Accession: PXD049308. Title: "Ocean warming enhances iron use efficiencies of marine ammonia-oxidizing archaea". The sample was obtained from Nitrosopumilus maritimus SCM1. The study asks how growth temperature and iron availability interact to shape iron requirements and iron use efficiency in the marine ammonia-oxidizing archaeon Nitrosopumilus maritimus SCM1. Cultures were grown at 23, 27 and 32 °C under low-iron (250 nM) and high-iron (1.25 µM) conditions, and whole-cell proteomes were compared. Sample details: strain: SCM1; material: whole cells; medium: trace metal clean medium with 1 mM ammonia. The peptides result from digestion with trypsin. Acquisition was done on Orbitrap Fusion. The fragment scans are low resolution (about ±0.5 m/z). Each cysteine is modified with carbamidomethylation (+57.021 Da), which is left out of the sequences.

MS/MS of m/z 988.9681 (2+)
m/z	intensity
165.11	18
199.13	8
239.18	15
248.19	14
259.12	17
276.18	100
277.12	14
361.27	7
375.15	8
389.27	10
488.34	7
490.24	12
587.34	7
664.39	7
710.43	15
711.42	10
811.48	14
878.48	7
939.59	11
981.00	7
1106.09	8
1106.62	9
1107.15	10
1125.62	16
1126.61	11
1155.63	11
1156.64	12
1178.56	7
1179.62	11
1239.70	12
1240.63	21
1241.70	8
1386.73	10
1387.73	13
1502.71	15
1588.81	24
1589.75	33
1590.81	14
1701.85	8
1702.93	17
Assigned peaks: 490.24 (y4), 710.43 (y6 +GY), 811.48 (y7 +T), 939.59 (y8 +Q), 1125.62 (y10 +GE), 1239.70 (y11 +N), 1386.73 (y12 +F), 1588.81 (y14 +SD), 276.18 (b2 +FQ), 389.27 (b3 +I), 259.12 (b2-17), 248.19 (y2 or a2), 1126.61 (y10+i)
Likeliest peptide: FQISDFNGEQTGYEITK (almost certain, 99%)
Formula: C88H129N21O31
Cleavages seen: 9 of 16
Order not fixed by the main ion series: F1-Q2, S4-D5, G8-E9, G12-Y13, E14-K17